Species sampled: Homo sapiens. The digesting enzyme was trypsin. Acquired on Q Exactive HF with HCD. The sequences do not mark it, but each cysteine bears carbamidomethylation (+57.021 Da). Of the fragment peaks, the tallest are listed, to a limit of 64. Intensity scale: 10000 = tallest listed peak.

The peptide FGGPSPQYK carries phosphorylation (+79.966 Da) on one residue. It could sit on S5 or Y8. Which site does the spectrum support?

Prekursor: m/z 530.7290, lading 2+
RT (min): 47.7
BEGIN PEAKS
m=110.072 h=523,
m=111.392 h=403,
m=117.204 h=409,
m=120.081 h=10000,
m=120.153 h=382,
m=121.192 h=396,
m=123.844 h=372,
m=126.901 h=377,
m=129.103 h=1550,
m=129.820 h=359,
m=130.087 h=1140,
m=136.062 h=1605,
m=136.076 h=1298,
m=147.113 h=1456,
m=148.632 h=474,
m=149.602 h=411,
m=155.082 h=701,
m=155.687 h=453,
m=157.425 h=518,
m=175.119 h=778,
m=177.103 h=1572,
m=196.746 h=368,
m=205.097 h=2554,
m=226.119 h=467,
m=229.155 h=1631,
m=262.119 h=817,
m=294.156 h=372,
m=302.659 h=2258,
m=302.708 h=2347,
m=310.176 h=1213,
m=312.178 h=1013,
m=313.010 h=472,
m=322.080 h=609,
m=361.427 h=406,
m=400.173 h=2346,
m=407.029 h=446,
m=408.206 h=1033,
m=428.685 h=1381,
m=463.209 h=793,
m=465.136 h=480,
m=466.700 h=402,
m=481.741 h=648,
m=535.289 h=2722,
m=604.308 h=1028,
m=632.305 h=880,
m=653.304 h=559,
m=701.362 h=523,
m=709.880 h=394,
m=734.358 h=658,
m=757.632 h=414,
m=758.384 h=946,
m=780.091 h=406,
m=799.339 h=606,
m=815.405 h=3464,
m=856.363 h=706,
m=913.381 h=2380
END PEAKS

The site is S5, that is, FGGPS[+79.9663]PQYK. The modification must be on S5, not on Y8, to fit y2 at 310.176 and y4 at 535.289.

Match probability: 99%
Interpreted peaks: Imm-F = 120.081, y8-H3PO4 = 815.405, y4 = 535.289, b2 = 205.097, y8 = 913.381, y6++ = 400.173, y5-H3PO4++ = 302.659, a2 = 177.103, y1-H2O = 129.103, y1 = 147.113, y7++ = 428.685, Imm-Y = 136.076, y2 = 310.176, y1-NH3 = 130.087, y8-H3PO4++ = 408.206, y5-H3PO4 = 604.308, y7-H3PO4 = 758.384, b3 = 262.119, y7 = 856.363, GP internal = 155.082, p-H3PO4++ = 481.741, GPS[+79.9663] internal = 322.080, y6 = 799.339, b7-H3PO4 = 653.304, y6-H3PO4 = 701.362, PQ internal = 226.119